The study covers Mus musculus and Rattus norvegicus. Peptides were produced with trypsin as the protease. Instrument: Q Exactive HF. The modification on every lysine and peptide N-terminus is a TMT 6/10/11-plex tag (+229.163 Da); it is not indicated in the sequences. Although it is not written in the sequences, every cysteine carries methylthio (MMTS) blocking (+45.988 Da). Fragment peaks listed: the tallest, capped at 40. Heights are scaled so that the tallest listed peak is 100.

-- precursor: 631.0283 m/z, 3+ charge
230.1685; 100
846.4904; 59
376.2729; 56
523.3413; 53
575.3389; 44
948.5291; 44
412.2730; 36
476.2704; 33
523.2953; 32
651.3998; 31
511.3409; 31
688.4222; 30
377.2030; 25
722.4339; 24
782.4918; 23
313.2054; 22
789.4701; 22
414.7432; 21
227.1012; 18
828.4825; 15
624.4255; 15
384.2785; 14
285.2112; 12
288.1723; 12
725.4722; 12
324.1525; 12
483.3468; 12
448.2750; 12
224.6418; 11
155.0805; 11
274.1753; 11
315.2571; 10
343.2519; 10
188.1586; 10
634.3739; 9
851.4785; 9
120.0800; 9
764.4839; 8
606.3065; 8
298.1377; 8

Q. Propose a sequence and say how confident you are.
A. M[Oxidation]VVITGPPEAQFK (99%)

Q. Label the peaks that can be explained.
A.
376.2729: y1
523.3413: y2
651.3998: y3
722.4339: y4
851.4785: y5
948.5291: y6
523.2953: y7++
377.2030: b1
476.2704: b2
575.3389: b3
688.4222: b4
789.4701: b5
846.4904: b6
634.3739: y3-NH3
412.2730: b2-CH4SO
511.3409: b3-CH4SO
624.4255: b4-CH4SO
725.4722: b5-CH4SO
782.4918: b6-CH4SO
828.4825: b6-H2O
448.2750: a2
155.0805: internal-GP
227.1012: internal-PE
298.1377: internal-PEA
324.1525: internal-PPE
120.0800: F immonium
230.1685: tag ion

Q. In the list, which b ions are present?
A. b1, b2, b3, b4, b5 and b6.

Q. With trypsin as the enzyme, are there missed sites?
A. None.